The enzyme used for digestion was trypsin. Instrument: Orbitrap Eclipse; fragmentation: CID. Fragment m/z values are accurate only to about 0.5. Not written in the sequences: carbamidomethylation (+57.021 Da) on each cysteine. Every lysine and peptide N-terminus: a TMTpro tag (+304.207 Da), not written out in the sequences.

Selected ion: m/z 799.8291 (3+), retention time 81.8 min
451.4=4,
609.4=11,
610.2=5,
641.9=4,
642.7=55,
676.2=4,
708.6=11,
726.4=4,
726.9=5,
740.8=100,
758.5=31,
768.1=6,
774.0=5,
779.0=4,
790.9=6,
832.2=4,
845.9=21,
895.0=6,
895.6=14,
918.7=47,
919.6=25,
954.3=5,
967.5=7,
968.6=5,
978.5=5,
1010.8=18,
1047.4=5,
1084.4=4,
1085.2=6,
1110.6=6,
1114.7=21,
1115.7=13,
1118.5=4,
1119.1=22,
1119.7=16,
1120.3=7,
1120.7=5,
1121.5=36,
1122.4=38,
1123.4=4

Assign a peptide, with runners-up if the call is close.
SVSCLKPVPIVGTK (0.99)

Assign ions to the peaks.
451.4: y1
609.4: y3
610.2: y3 iso1
642.7: b6^2
708.6: y4
740.8: b8^2
774.0: y9^2
845.9: b10^2
918.7: y6
919.6: y6 iso1
954.3: y12^2
1114.7: y8
1115.7: y8 iso1

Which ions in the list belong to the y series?
y1, y3, y4, y6, y8, y9 and y12.

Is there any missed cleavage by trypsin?
Count: 0.